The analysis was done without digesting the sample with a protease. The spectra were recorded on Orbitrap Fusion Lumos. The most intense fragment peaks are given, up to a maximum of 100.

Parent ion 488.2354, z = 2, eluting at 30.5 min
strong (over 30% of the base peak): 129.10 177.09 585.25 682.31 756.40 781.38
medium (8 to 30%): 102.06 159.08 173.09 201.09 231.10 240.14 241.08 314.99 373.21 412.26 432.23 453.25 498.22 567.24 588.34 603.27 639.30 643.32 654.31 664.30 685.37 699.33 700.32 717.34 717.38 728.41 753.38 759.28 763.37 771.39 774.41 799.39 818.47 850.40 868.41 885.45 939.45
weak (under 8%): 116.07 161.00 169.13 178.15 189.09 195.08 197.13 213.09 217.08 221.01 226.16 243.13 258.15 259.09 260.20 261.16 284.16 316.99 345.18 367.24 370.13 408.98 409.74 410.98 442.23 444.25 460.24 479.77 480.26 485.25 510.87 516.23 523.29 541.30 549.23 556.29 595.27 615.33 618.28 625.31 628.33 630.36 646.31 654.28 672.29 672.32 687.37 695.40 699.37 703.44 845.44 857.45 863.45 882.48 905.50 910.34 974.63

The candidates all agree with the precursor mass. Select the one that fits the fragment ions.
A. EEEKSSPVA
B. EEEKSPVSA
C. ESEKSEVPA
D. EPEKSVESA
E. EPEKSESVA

B, that is, EEEKSPVSA.

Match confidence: 99%
Peak assignments: 102.06 a1, 159.08 y2-H2O, 169.13 int. PV-CO, 177.09 y2, 197.13 int. PV, 231.10 a2, 241.08 b2-H2O, 258.15 y3-H2O, 259.09 b2, 284.16 int. SPV, 345.18 int. EKS, 370.13 b3-H2O, 373.21 y4, 412.26 int. KSPV, 442.23 y5-H2O, 460.24 y5, 498.22 b4-H2O, 516.23 b4, 585.25 b5-H2O, 588.34 y6, 603.27 b5, 672.32 a6, 682.31 b6-H2O, 699.37 y7-H2O, 700.32 b6, 717.38 y7, 771.39 a7, 781.38 b7-H2O, 799.39 b7, 868.41 b8-H2O
Likely co-fragmented peptide: ASDDKTVKL/2 at m/z 488.77, with 260.20 y2, 618.28 b6, 703.44 y6, 717.34 b7, 818.47 y7, 845.44 b8, 905.50 y8